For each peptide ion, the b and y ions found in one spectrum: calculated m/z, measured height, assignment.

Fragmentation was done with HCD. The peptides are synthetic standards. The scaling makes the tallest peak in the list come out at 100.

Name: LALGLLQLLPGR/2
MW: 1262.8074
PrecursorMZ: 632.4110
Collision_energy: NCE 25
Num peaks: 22
175.119 2 y1+
185.128 16 b2+
232.140 3 y2+
298.213 6 b3+
329.193 100 y3+
355.234 22 b4+
398.756 2 y7++
442.277 39 y4+
468.318 26 b5+
540.350 26 y10++
555.361 27 y5+
575.869 3 y11++
581.402 14 b6+
683.420 44 y6+
709.461 14 b7+
796.504 44 y7+
822.545 25 b8+
909.588 8 y8+
935.629 18 b9+
966.609 27 y9+
1079.693 8 y10+
1150.731 1 y11+

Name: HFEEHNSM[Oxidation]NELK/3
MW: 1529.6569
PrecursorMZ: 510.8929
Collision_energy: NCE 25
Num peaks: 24
147.113 28 y1+
260.197 53 y2+
285.135 15 b2+
340.643 50 b5++
369.179 2 y6++
397.664 44 b6++
414.177 9 b3+
426.200 7 y7++
441.180 12 b7++
494.729 10 y8++
503.282 4 y4+
514.698 8 b8++
543.220 19 b4+
559.251 14 y9++
571.720 18 b9++
623.772 12 y10++
636.241 100 b10++
650.318 5 y5+
680.279 10 b5+
692.783 18 b11++
697.306 43 y11++
737.350 21 y6+
794.322 2 b6+
851.393 18 y7+

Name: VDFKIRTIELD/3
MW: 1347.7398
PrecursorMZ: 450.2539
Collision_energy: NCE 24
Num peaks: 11
134.045 80 y1+
215.103 16 b2+
247.129 15 y2+
362.171 3 b3+
430.753 4 b7++
487.295 8 b8++
551.816 100 b9++
567.830 6 y9++
608.358 53 b10++
625.343 21 y10++
1102.625 13 b9+

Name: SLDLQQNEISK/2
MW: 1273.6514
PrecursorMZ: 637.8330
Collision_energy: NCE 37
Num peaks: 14
147.113 18 y1+
201.123 100 b2+
234.145 41 y2+
316.150 88 b3+
347.229 18 y3+
429.234 4 b4+
476.271 11 y4+
557.293 1 b5+
590.314 24 y5+
718.373 26 y6+
846.432 19 y7+
928.437 2 b8+
959.516 13 y8+
1074.543 22 y9+

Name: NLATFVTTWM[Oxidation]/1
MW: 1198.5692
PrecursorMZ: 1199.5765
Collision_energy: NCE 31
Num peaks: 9
166.053 22 y1+
228.134 54 b2+
299.171 40 b3+
352.133 100 y2+
400.219 50 b4+
453.180 15 y3+
547.287 18 b5+
554.228 26 y4+
646.356 31 b6+

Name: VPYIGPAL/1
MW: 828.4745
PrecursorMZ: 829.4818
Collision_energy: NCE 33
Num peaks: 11
197.128 50 b2+
203.139 5 y2+
300.192 60 y3+
357.213 53 y4+
360.192 100 b3+
470.297 33 y5+
473.276 40 b4+
530.297 28 b5+
633.361 6 y6+
698.387 13 b7+
730.413 38 y7+

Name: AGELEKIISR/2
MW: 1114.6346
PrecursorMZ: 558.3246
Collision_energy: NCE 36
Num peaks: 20
129.066 24 b2+
175.119 20 y1+
258.108 69 b3+
262.151 19 y2+
308.711 8 y5++
371.193 10 b4+
373.232 4 y6++
375.235 39 y3+
429.774 20 y7++
488.319 65 y4+
494.295 10 y8++
500.235 5 b5+
522.806 29 y9++
616.414 89 y5+
628.330 2 b6+
741.414 8 b7+
745.457 100 y6+
858.541 41 y7+
987.583 6 y8+
1044.605 4 y9+

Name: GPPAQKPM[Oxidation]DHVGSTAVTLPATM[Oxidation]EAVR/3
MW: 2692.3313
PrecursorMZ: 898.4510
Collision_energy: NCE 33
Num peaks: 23
155.081 43 b2+
175.119 23 y1+
252.134 23 b3+
323.171 22 b4+
345.224 8 y3+
445.724 23 y8++
451.230 34 b5+
538.253 9 b10++
587.787 9 b11++
616.298 9 b12++
659.814 9 b13++
745.856 17 b15++
793.387 9 y7+
890.440 100 y8+
1003.524 17 y9+
1058.014 12 y20++
1104.572 40 y10+
1203.640 11 y11+
1270.136 8 y24++
1274.677 15 y12+
1375.725 11 y13+
1519.778 18 y15+
1618.847 8 y16+

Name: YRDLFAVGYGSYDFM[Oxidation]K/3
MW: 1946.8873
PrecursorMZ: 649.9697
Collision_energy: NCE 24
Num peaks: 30
147.113 4 y1+
294.148 5 y2+
360.157 2 y5++
383.698 12 b6++
403.673 1 y6++
432.184 4 y7++
433.232 5 b7++
441.217 7 y3+
461.743 12 b8++
513.716 19 y8++
542.226 10 y9++
543.274 3 b9++
548.283 3 b4+
556.244 13 y4+
571.785 4 b10++
591.760 7 y10++
615.301 2 b11++
695.351 12 b5+
719.307 19 y5+
766.388 75 b6+
806.339 28 y6+
863.360 100 y7+
865.457 49 b7+
922.478 67 b8+
1026.424 21 y8+
1083.445 46 y9+
1085.542 8 b9+
1142.563 3 b10+
1182.514 3 y10+
1229.595 1 b11+

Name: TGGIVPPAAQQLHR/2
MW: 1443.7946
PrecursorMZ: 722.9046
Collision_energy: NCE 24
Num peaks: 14
175.119 2 y1+
216.098 5 b3+
312.178 1 y2+
329.182 30 b4+
428.250 30 b5+
460.757 1 y8++
509.283 100 y9++
525.303 3 b6+
558.817 16 y10++
643.870 1 y12++
752.416 2 y6+
920.506 8 y8+
1017.559 97 y9+
1116.627 7 y10+

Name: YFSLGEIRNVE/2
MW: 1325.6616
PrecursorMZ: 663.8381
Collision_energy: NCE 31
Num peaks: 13
148.060 15 y1+
311.139 34 b2+
398.171 24 b3+
465.256 5 y8++
517.273 12 y4+
630.357 23 y5+
759.400 10 y6+
816.421 79 y7+
929.505 27 y8+
966.504 3 b8+
1016.537 100 y9+
1080.547 4 b9+
1163.605 11 y10+

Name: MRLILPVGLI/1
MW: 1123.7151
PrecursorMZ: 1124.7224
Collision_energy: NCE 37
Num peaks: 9
245.186 12 y2+
288.149 64 b2+
401.233 48 b3+
498.329 100 y5+
514.317 60 b4+
611.413 28 y6+
627.401 68 b5+
880.544 20 b8+
993.628 20 b9+

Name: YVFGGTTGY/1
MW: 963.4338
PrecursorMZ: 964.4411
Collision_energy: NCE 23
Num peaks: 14
239.103 2 y2+
263.139 7 b2+
340.150 9 y3+
410.207 4 b3+
441.198 7 y4+
467.229 5 b4+
498.219 11 y5+
524.250 11 b5+
555.241 35 y6+
625.298 31 b6+
702.309 100 y7+
726.346 24 b7+
783.367 19 b8+
801.378 4 y8+